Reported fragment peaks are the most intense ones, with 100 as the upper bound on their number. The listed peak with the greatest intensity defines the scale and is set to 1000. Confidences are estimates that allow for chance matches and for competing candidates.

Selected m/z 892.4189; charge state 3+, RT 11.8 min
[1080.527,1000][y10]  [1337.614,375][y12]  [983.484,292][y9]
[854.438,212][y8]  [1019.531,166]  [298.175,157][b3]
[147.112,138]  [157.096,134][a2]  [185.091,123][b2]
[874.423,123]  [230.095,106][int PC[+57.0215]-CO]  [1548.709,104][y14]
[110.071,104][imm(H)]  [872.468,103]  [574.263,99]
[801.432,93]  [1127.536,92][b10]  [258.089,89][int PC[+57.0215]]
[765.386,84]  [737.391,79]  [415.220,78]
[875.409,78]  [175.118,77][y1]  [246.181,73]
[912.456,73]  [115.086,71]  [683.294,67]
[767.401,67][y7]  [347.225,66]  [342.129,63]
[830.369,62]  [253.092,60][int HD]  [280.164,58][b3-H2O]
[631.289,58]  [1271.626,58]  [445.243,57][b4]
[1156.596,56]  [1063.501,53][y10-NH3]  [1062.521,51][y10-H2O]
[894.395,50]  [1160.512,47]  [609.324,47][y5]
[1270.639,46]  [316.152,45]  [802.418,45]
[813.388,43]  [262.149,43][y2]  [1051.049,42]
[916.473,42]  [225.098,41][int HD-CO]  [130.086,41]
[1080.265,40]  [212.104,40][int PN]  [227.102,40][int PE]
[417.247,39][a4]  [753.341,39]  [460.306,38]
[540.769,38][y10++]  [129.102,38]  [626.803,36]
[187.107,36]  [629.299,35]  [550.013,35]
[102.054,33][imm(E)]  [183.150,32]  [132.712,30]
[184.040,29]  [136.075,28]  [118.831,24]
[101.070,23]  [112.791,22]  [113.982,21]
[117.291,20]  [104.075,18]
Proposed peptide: SPLFSETIHDPNPC[+57.0215]PESSASFLSR [99%]
PTMs: carbamidomethylation on C14 | Calculated mass: 2674.2333 Da | Matched intensity: 57% | Cleavages seen: 12 of 23 | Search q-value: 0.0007

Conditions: Proteolysis: trypsin. Mass spectrometer used: Orbitrap Fusion Lumos.